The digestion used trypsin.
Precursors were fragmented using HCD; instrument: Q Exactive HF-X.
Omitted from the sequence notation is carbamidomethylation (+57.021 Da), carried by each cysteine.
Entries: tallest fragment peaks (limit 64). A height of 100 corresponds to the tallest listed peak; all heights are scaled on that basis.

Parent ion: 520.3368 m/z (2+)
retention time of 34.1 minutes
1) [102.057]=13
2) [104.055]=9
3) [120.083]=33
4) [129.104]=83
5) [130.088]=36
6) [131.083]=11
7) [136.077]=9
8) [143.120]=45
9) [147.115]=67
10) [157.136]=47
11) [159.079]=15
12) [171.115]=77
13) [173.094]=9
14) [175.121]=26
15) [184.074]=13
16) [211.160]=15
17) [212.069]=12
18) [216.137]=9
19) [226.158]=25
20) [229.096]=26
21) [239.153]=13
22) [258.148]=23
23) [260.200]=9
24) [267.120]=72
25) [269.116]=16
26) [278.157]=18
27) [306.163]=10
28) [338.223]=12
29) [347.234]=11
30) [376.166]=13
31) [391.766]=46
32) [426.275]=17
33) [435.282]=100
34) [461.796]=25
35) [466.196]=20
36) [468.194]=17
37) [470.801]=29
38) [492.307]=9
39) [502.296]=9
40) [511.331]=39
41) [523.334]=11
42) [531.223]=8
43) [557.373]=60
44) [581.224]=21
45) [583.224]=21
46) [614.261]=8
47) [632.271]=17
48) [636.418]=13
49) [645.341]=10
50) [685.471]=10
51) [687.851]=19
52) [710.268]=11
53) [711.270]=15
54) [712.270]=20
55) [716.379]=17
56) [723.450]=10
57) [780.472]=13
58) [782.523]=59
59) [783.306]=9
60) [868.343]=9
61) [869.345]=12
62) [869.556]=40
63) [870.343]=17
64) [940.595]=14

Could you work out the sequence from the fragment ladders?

The precursor appears at m/z 520.3368 with charge 2+; its neutral mass is 1038.659 Da.

y series | from C-terminus | start H2O + H+ (19.018):
y1 147.115: +128.097 = K
y2 260.200: +113.085 = L/I
y3 347.234: +87.034 = S
y5 557.373: +210.139 = possibly L/I + P
y6 685.471: +128.098 = K
y7 782.523: +97.052 = P
y8 869.556: +87.033 = S
y9 940.595: +71.039 = A
From the last y ion to the whole peptide (MH+): 99.07 = V

From the N-terminus, the b series, with one proton (1.007) as its origin:
b2 171.115: +170.108 = possibly A + V, or G + L/I
b3 258.148: +87.033 = S
b ion 780.472: +522.324 = unidentified residues
The gap from the last b ion to the whole peptide (MH+, less water) is 241.18, which corresponds to possibly K + L/I

Reading, N- to C-terminus: VASPK<gap 210.139>SLK (unresolved stretches are given as masses). Any L could be I.

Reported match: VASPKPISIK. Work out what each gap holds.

The gap of 210.139 is PI, calculated 210.137.
Peptide mass: 1038.644 Da (calculated).

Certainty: 99%
Explained peaks: 435.282 = y8^2, 129.104 = y1-H2O, 171.115 = b2, 147.115 = y1, 557.373 = y5, 782.523 = y7, 391.766 = y7^2, 143.120 = a2, 869.556 = y8, 511.331 = parent-H2O^2, 130.088 = y1-NH3, 470.801 = y9^2, 226.158 = int. PK, 461.796 = y9-H2O^2, 258.148 = b3, 426.275 = y8-H2O^2, 159.079 = int. AS, 940.595 = y9, 780.472 = b8, 636.418 = int. PKPISI, 523.334 = int. PKPIS, 347.234 = y3, 131.083 = int. AS-CO, 685.471 = y6, 260.200 = y2